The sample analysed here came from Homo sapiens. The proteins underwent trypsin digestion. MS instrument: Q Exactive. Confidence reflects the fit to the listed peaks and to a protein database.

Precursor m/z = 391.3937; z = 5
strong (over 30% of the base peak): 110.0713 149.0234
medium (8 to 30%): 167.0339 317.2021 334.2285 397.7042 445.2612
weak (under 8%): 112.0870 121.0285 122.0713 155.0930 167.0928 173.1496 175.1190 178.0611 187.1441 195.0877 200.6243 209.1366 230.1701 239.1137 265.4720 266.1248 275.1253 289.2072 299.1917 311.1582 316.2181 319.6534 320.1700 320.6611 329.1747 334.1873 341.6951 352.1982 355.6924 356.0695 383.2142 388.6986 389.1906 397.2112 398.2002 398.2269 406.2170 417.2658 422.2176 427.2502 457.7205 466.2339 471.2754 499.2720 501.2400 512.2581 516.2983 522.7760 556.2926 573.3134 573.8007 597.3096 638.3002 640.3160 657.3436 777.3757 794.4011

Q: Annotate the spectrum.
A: {"immonium H": 110.0713, "b6-17^2": 397.7042, "b2": 445.2612, "b1": 317.2021, "y1": 175.1190, "intact tag": 230.1701, "y5-98^2": 329.1747, "b4-17": 556.2926, "y7-98^2": 466.2339, "b4": 573.3134, "b6-18^2": 397.2112, "a1": 289.2072, "b8-17^2": 522.7760, "a2": 417.2658, "b3": 516.2983, "b5^2": 355.6924, "immonium R-17": 112.0870, "b6^2": 406.2170, "internal AGH": 266.1248, "internal HTL": 352.1982, "y3-98^2": 200.6243, "y5-98": 657.3436, "b2-18": 427.2502, "b3-17": 499.2720, "internal HTL-18": 334.1873, "b6-17": 794.4011}

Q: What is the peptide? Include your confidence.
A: [+229.1629]-SQAGHTLHHQES[+79.9663]RR, high, 99%

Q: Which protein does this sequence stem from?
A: Plakophilin-2 (PKP2, Q99959), residues 172 to 185.

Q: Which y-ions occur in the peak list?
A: y1.

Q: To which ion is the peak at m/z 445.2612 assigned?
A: The ion b2 accounts for m/z 445.2612: the first 2 residues (SQ), charge 1+.

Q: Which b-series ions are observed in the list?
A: b1, b2, b3, b4, b5 and b6.